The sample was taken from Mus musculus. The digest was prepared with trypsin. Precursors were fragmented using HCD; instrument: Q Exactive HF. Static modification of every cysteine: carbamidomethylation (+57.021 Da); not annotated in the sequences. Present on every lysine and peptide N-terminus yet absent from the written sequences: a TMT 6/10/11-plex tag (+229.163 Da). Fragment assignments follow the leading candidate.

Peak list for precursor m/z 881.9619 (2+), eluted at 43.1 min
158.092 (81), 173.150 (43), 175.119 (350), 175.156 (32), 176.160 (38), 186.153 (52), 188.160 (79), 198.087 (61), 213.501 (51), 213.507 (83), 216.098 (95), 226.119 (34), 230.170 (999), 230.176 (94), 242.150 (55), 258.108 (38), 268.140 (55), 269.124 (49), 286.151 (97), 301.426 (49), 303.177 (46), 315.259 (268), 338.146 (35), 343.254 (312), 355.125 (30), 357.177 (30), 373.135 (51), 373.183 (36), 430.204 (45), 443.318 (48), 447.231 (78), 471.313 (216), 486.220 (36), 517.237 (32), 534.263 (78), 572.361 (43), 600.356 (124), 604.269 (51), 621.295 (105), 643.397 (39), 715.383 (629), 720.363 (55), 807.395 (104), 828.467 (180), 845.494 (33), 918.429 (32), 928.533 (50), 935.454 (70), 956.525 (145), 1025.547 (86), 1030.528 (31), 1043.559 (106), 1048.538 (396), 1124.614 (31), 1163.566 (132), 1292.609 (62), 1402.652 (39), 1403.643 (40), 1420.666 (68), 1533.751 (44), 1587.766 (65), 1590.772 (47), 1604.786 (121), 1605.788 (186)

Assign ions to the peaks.
175.119 [y1], 303.177 [y2], 447.231 [y4], 534.263 [y5], 621.295 [y6], 720.363 [y7], 807.395 [y8], 935.454 [y9], 1048.538 [y10], 1163.566 [y11], 1292.609 [y12], 1420.666 [y13], 343.254 [b1], 471.313 [b2], 600.356 [b3], 715.383 [b4], 828.467 [b5], 956.525 [b6], 1043.559 [b7], 158.092 [y1-NH3], 286.151 [y2-NH3], 373.183 [y3-NH3], 430.204 [y4-NH3], 517.237 [y5-NH3], 604.269 [y6-NH3], 918.429 [y9-NH3], 1030.528 [y10-H2O], 1402.652 [y13-H2O], 1403.643 [y13-NH3], 1025.547 [b7-H2O], 1124.614 [b8-H2O], 315.259 [a1], 443.318 [a2], 572.361 [a3], 928.533 [a6], 198.087 [QS-H2O internal], 216.098 [QS internal], 242.150 [LQ internal], 258.108 [QE internal], 355.125 [QED-H2O internal], 357.177 [DLQ internal], 373.135 [QED internal], 486.220 [QEDL internal], 230.170 [whole tag]

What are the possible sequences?
* LQEDLQSVSSGSQR (99%)